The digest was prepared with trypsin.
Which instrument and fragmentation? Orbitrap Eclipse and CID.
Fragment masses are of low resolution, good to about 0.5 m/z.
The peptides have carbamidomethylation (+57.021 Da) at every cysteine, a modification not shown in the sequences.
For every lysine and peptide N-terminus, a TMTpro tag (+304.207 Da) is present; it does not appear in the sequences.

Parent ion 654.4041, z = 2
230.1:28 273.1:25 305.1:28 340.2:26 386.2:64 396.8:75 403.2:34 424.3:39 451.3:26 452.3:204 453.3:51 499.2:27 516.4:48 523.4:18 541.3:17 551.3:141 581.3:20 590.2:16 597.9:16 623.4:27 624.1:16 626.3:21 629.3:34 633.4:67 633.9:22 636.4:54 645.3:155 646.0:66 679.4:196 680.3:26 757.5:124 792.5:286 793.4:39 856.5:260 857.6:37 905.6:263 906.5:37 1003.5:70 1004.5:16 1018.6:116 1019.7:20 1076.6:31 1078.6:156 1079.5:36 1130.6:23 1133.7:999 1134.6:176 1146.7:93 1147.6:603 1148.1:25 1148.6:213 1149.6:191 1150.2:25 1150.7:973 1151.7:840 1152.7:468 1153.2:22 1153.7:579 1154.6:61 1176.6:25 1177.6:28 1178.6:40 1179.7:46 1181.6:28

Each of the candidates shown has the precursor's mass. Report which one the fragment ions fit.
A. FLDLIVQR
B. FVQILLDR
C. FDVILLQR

B fits best.

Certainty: high, 99%
Peak annotations: 273.1 y2-NH3; 386.2 y3-NH3; 403.2 y3; 424.3 a1; 452.3 b1; 453.3 b1 isotope; 499.2 y4-NH3; 516.4 y4; 523.4 a2; 551.3 b2; 629.3 y5; 645.3 prec-H2O++; 679.4 b3; 680.3 b3 isotope; 757.5 y6; 792.5 b4; 793.4 b4 isotope; 856.5 y7; 857.6 y7 isotope; 905.6 b5; 906.5 b5 isotope; 1018.6 b6; 1019.7 b6 isotope; 1133.7 b7; 1134.6 b7 isotope